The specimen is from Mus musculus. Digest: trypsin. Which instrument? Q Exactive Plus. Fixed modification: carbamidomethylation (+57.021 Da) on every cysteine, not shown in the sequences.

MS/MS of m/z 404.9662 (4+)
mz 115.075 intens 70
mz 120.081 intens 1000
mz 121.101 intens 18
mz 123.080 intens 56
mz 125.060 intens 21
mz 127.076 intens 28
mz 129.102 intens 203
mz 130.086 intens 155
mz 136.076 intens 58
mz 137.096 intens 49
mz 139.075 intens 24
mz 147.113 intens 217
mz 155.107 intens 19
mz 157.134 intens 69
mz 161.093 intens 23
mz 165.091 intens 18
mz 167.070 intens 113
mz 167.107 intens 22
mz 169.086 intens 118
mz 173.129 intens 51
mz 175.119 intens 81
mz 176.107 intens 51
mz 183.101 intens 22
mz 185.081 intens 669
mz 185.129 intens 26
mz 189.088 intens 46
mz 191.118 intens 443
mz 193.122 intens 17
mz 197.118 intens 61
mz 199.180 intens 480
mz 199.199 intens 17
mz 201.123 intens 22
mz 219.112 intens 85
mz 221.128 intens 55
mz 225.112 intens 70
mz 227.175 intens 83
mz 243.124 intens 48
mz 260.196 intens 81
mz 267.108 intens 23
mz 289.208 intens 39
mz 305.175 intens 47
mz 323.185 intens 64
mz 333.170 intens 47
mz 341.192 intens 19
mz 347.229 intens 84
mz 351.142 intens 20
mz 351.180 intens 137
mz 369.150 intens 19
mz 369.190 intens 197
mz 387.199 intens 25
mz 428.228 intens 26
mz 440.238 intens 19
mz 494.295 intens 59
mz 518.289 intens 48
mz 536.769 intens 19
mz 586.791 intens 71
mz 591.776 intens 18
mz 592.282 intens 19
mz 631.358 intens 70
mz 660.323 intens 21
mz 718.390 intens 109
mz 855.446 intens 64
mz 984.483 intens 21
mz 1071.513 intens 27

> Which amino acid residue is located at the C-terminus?
Residue: lysine (K).

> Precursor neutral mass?
1615.836 Da, which is the difference m/z − 1.00728 multiplied by 4.

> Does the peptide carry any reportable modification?
No, there is none to report.

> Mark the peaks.
147.113 [y1+ +K]; 260.196 [y2+ +L]; 347.229 [y3+ +S]; 494.295 [y4+ +F]; 631.358 [y5+ +H]; 718.390 [y6+ +S]; 855.446 [y7+ +H]; 428.228 [y7++]; 984.483 [y8+ +E]; 1071.513 [y9+ +S]; 586.791 [y10++ +T]; 660.323 [y11++ +F]; 227.175 [b2+ +LI]; 129.102 [y1-H2O+]; 130.086 [y1-NH3+]; 351.180 [y6-NH3++]; 199.180 [a2+]; 157.134 [int. IA-CO]; 161.093 [int. TS-CO]; 173.129 [int. SL-CO]; 185.129 [int. IA]; 189.088 [int. TS]; 191.118 [int. AF-CO]; 201.123 [int. SL]; 219.112 [int. AF]; 267.108 [int. EH]; 120.081 [F immonium]

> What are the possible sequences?
LIAFTSEHSHFSLK (99%)

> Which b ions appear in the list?
b2.